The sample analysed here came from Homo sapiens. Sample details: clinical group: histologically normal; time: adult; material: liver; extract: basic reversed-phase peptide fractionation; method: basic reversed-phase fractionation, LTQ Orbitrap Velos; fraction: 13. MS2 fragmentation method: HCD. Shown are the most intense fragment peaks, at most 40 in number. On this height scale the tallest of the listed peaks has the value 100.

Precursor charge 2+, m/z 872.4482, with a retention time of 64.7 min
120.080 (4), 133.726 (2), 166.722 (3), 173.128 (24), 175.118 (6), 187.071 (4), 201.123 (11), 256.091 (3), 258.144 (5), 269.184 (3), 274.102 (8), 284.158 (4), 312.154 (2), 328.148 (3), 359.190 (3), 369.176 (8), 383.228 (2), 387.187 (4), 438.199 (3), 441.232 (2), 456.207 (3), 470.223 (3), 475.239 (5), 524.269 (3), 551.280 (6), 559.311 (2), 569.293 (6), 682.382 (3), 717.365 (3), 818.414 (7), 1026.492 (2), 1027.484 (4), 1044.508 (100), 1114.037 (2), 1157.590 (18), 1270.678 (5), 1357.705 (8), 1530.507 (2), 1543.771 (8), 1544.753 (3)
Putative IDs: {"TVGESLLPETLENWR": 0.99}
Monoisotopic mass: 1742.8839 Da; Explained intensity: 85%; Cleavages seen: 10 of 14; From protein: Acyl-coenzyme A synthetase ACSM2A, mitochondrial (ACSM2A, Q08AH3); Protein positions: 336-350; Precursor neutral mass: 1742.882 Da; Residues the ladder does not order: T1-V2, P8-E9, L11-E12, N13-W14
Identified fragments: {"a_2": 173.128, "y_1": 175.118, "GE internal": 187.071, "b_2": 201.123, "GES-H2O internal": 256.091, "b_3": 258.144, "GES internal": 274.102, "PET internal": 328.148, "a_4": 359.190, "b_4-H2O": 369.176, "b_4": 387.187, "LPET internal": 441.232, "b_5-H2O": 456.207, "y_3": 475.239, "b_6-H2O": 569.293, "b_7-H2O": 682.382, "y_5": 717.365, "y_6": 818.414, "y_8-H2O": 1026.492, "y_8-NH3": 1027.484, "y_8": 1044.508, "y_9": 1157.590, "y_10": 1270.678, "y_11": 1357.705, "y_13": 1543.771}